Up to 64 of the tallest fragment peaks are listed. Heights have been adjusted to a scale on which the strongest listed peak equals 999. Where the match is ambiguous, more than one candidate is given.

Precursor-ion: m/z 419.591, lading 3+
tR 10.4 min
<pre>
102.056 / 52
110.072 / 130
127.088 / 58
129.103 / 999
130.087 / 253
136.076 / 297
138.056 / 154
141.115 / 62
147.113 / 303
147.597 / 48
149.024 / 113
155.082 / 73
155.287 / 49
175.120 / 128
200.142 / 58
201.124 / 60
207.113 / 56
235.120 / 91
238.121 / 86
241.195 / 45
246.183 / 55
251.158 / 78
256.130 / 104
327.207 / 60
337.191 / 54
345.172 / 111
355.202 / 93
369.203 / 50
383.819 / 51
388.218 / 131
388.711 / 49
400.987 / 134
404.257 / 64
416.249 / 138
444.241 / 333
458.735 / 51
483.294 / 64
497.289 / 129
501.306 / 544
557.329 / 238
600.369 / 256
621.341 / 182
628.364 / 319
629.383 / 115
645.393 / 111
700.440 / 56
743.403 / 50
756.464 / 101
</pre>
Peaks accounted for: 147.113: y1 | 246.183: y2 | 404.257: y4 | 501.306: y5 | 251.158: y5++ | 700.440: y7 | 345.172: b3 | 444.241: b4 | 557.329: b5 | 628.364: b6 | 756.464: b7 | 129.103: y1-H2O | 130.087: y1-NH3 | 483.294: y5-H2O | 497.289: b10-H2O++ | 416.249: a4 | 600.369: a6 | 238.121: internal PGT-H2O | 256.130: internal PGT | 355.202: internal PGTV
Putative peptide: RGMVLAKPGTVK
Estimated probability: 0.99
Lower-ranked matches: nothing close
Molecular formula: C55H101N17O14S | Cleavages seen: 8 of 11 | Order not shown by the fragments: R1-M3, G9-T10

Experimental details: Source organism: Saccharomyces cerevisiae. The study screens AMPylated (and phosphorylated) proteins in yeast mitochondria from wild-type cells and cells lacking the SelO-family AMPylase Fmp40. Percoll-purified mitochondria from both strains were analysed label-free, alongside Trx3-myc pull-downs from both backgrounds. A role for Atp16 serine 29 modification in ATP synthase coupling was then tested with point mutants. Sample details: material: mitochondria; genotype: fmp40 deletion; method: Orbitrap Exploris 480, DDA positive mode. enzyme=trypsin. Peptide fragmentation: HCD.